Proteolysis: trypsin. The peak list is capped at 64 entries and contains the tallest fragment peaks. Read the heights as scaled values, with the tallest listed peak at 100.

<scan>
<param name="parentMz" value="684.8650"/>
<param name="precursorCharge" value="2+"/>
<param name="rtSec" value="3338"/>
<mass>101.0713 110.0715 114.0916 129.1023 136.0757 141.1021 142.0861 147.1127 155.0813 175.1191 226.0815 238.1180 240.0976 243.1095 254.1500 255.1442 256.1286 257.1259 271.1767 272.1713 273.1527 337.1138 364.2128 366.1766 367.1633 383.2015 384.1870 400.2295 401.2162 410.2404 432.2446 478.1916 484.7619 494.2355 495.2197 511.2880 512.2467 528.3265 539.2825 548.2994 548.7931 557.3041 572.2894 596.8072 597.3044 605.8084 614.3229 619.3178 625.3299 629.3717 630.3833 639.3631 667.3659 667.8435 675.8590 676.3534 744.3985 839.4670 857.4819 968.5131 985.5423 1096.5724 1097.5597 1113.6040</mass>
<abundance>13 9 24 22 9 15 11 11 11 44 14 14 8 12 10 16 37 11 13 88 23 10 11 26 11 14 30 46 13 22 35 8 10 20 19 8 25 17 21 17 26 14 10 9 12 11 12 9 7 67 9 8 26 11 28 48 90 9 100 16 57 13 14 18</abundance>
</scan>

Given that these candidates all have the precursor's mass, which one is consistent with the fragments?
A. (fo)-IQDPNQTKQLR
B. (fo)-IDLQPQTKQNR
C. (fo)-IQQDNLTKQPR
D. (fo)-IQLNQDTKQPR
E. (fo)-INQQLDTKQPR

Option E. The b and y ion matches total 3 for A, 3 for B, 8 for C, 10 for D and 17 for E.

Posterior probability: 85%
Annotated peaks: 175.1191 (y1), 272.1713 (y2), 400.2295 (y3), 528.3265 (y4), 629.3717 (y5), 744.3985 (y6), 857.4819 (y7), 985.5423 (y8), 1113.6040 (y9), 557.3041 (y9^2+), 614.3229 (y10^2+), 142.0861 (b1), 256.1286 (b2), 384.1870 (b3), 512.2467 (b4), 625.3299 (b5), 1097.5597 (b9), 255.1442 (y2-17), 383.2015 (y3-17), 839.4670 (y7-18), 968.5131 (y8-17), 484.7619 (y8-17^2+), 1096.5724 (y9-17), 548.2994 (y9-18^2+), 548.7931 (y9-17^2+), 605.8084 (y10-17^2+), 238.1180 (b2-18), 366.1766 (b3-18), 367.1633 (b3-17), 494.2355 (b4-18), 495.2197 (b4-17), 114.0916 (a1), 675.8590 (precursor-18^2+), 676.3534 (precursor-17^2+), 243.1095 (internal-NQ), 257.1259 (internal-QQ), 101.0713 (imm. Q)